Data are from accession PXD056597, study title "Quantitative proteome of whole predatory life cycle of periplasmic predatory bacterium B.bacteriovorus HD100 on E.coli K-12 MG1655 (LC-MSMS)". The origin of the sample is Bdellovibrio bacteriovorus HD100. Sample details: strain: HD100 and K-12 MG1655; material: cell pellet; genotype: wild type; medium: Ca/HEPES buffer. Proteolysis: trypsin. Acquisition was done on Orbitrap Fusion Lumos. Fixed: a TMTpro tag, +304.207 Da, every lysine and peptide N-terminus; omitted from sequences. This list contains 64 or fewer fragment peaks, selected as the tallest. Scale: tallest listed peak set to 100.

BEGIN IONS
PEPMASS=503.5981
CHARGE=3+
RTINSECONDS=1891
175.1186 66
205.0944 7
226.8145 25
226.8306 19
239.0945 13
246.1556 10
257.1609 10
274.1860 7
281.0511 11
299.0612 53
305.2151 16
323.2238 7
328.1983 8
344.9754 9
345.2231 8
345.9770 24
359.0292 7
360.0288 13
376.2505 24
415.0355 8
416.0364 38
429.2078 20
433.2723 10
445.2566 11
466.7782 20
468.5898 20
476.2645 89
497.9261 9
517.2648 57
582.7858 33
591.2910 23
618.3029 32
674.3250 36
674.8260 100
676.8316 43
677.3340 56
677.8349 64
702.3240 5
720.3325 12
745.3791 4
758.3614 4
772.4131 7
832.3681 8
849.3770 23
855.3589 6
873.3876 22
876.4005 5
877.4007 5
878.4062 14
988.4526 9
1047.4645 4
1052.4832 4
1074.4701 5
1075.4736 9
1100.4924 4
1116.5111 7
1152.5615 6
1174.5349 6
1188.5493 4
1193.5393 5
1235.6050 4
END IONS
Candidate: AQREEDMAVR
Assignment confidence: confident
Other candidates: none
Elemental formula: C55[13C]7H106N18[15N]2O21S; Monoisotopic mass: 1507.7738 Da; Bonds covered: 8 of 9; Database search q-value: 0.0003; Source protein: Cytochrome c domain-containing protein (Bd1159, Q6MNS8); Taxon: Bdellovibrio bacteriovorus; Observed mass: 1507.772 Da; Order not fixed by the main ion series: Q2-R3
Assigned peaks: 476.2645 [y4], 175.1186 [y1], 517.2648 [b6++], 582.7858 [b7++], 618.3029 [b8++], 376.2505 [b1], 591.2910 [y5], 849.3770 [y7], 305.2151 [tag ion], 720.3325 [y6], 257.1609 [y2-NH3], 988.4526 [y8-NH3], 497.9261 [p-NH3+++], 345.2231 [y3], 328.1983 [y3-NH3], 1116.5111 [y9-NH3], 274.1860 [y2], 702.3240 [y6-H2O], 1235.6050 [b8]